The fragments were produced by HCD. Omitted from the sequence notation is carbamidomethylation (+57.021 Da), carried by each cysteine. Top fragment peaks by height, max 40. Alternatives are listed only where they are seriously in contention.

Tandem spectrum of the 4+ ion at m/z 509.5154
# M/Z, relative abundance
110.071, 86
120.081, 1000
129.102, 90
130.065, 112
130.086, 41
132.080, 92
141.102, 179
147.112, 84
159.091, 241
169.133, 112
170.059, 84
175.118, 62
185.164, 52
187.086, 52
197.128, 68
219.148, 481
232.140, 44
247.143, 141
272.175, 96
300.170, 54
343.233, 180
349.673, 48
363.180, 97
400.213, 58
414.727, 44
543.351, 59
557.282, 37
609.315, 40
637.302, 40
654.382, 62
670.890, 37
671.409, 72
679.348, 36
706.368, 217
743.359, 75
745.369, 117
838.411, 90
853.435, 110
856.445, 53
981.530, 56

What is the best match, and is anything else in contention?
FVLWDQQHKFPVFMGR
Chance of being right: 99%

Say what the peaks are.
immonium H at 110.071, immonium F at 120.081, immonium W at 159.091, internal-PV-CO at 169.133, y1 at 175.118, internal-PV at 197.128, a2 at 219.148, y2 at 232.140, b2 at 247.143, internal-LW-CO at 272.175, internal-LW at 300.170, y3 at 363.180, y5 at 609.315, y11-NH3^2 at 679.348, y6 at 706.368, y12^2 at 745.369, y13^2 at 838.411, y7 at 853.435, y8 at 981.530

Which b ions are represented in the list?
b2.

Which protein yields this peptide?
Plasma protease C1 inhibitor (SERPING1, P05155), residues 479 to 494.